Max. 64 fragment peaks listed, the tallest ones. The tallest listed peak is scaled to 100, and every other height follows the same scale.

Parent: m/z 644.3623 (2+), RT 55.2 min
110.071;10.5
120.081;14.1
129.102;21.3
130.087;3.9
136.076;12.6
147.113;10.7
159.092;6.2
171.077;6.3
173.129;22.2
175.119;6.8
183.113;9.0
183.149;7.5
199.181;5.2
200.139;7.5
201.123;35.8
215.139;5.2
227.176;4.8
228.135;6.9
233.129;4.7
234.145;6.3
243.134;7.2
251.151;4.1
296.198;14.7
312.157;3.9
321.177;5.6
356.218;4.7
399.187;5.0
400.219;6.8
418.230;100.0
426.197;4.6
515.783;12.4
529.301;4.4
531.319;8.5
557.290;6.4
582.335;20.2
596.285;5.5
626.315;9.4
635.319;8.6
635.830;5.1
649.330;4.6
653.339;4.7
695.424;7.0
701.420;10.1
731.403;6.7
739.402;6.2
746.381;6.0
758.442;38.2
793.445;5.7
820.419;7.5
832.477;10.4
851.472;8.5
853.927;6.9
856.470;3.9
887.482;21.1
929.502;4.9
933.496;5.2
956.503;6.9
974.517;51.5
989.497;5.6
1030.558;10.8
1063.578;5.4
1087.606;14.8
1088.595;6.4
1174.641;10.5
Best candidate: LSLSEGGLIPSSK
Est. probability: 99%
PTMs: none
Monoisotopic mass: 1286.7082 Da
Mass error: +1.4 ppm
Share of listed intensity explained: 60%
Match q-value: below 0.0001
Organism: Mus musculus
Observed mass: 1286.710 Da
Order taken from the database: G7-L8
Fragment ions:
110.071;10.5 = unassigned
120.081;14.1 = unassigned
129.102;21.3 = y1-H2O
130.087;3.9 = y1-NH3
136.076;12.6 = unassigned
147.113;10.7 = y1
159.092;6.2 = unassigned
171.077;6.3 = unassigned
173.129;22.2 = a2
175.119;6.8 = unassigned
183.113;9.0 = b2-H2O
183.149;7.5 = unassigned
199.181;5.2 = internal LI-CO
200.139;7.5 = unassigned
201.123;35.8 = b2
215.139;5.2 = unassigned
227.176;4.8 = internal LI
228.135;6.9 = internal GGL
233.129;4.7 = unassigned
234.145;6.3 = y2
243.134;7.2 = unassigned
251.151;4.1 = unassigned
296.198;14.7 = b3-H2O
312.157;3.9 = unassigned
321.177;5.6 = y3
356.218;4.7 = unassigned
399.187;5.0 = unassigned
400.219;6.8 = y4-H2O
418.230;100.0 = y4
426.197;4.6 = unassigned
515.783;12.4 = unassigned
529.301;4.4 = unassigned
531.319;8.5 = y5
557.290;6.4 = unassigned
582.335;20.2 = unassigned
596.285;5.5 = unassigned
626.315;9.4 = b7-H2O
635.319;8.6 = unassigned
635.830;5.1 = unassigned
649.330;4.6 = unassigned
653.339;4.7 = unassigned
695.424;7.0 = unassigned
701.420;10.1 = y7
731.403;6.7 = unassigned
739.402;6.2 = b8-H2O
746.381;6.0 = unassigned
758.442;38.2 = y8
793.445;5.7 = unassigned
820.419;7.5 = unassigned
832.477;10.4 = unassigned
851.472;8.5 = unassigned
853.927;6.9 = unassigned
856.470;3.9 = unassigned
887.482;21.1 = y9
929.502;4.9 = unassigned
933.496;5.2 = unassigned
956.503;6.9 = y10-H2O
974.517;51.5 = y10
989.497;5.6 = unassigned
1030.558;10.8 = unassigned
1063.578;5.4 = unassigned
1087.606;14.8 = y11
1088.595;6.4 = unassigned
1174.641;10.5 = y12

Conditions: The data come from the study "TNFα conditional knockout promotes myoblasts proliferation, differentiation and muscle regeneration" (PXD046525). Source species: Mus musculus. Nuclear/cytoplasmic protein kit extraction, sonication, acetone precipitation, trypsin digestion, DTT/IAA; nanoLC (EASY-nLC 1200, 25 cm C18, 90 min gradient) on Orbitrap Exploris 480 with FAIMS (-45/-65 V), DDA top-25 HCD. Sample conditions: material: primary myoblasts; genotype: floxed control (Tnf flox); time: 2 days differentiation; extract: cytoplasmic protein fraction. The peptides result from digestion with trypsin. Mass spectrometer Orbitrap Exploris 480, fragmentation HCD.